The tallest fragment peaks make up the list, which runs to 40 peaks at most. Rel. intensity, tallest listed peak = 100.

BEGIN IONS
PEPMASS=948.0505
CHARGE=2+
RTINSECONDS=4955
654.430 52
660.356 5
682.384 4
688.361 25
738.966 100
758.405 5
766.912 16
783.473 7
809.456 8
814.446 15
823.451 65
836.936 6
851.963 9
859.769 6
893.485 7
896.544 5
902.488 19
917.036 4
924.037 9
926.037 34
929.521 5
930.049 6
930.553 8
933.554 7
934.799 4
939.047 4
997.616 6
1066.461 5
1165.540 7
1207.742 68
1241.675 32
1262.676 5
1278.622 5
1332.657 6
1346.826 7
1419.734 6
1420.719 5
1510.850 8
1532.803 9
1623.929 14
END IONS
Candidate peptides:
  STTEIRPITIEVGILPR (0.99)
Calculated monoisotopic mass: 1894.0888 Da
Share of listed intensity explained: 51%
Bonds covered: 6 of 16
Order not fixed by the main ion series: S1-E4, I5-R6, P7-I10, V12-I14, P16-R17
Peak annotations: y13++ = 738.966, y11 = 1207.742, y6 = 654.430, b11 = 1241.675, b6 = 688.361, b15 = 1623.929, b14 = 1510.850, y12-NH3 = 1346.826, y7 = 783.473, parent-H2O++ = 939.047

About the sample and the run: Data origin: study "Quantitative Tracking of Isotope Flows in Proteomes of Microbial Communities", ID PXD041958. Conditions of this sample: organism: acid mine drainage microbial community; material: biofilm; time: time point 0; setting: laboratory bioreactor, 40 °C, aerobic. For digestion, trypsin was used. Which instrument and fragmentation? LTQ Orbitrap Velos and CID.